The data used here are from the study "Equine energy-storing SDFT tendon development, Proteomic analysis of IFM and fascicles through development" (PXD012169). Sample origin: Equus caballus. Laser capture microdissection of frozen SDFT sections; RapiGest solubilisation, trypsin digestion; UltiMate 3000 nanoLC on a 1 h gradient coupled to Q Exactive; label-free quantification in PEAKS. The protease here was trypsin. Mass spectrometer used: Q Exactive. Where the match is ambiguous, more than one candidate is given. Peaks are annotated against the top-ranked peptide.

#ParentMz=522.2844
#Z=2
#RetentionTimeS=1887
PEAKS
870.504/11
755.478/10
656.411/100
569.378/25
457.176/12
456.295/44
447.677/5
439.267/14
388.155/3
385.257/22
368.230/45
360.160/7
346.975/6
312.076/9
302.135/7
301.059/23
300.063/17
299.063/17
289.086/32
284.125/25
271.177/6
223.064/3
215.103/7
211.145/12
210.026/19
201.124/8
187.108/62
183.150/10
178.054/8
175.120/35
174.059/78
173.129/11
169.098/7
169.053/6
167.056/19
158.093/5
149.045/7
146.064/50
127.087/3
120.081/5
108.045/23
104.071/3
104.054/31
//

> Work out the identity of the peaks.
175.120 is y1; 385.257 is y3; 456.295 is y4; 569.378 is y5; 656.411 is y6; 755.478 is y7; 870.504 is y8; 174.059 is b1; 289.086 is b2; 388.155 is b3; 158.093 is y1-NH3; 271.177 is y2-NH3; 368.230 is y3-NH3; 439.267 is y4-NH3; 457.176 is b4-H2O; 146.064 is a1; 360.160 is a3; 169.098 is internal AP; 173.129 is internal SI-CO; 183.150 is internal PL-CO; 187.108 is internal VS; 201.124 is internal SI; 211.145 is internal PL; 215.103 is internal DV; 284.125 is internal DVS-H2O; 302.135 is internal DVS; 104.054 is Imm-M

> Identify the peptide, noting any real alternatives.
[Acetyl]-MDVSIAPLR
Reliability: 0.99

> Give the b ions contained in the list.
b1, b2 and b3.

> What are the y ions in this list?
y1, y3, y4, y5, y6, y7 and y8.

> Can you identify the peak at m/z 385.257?
The signal at m/z 385.257 corresponds to y3, namely the last 3 residues (PLR), charge 1+.

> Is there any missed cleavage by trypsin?
No.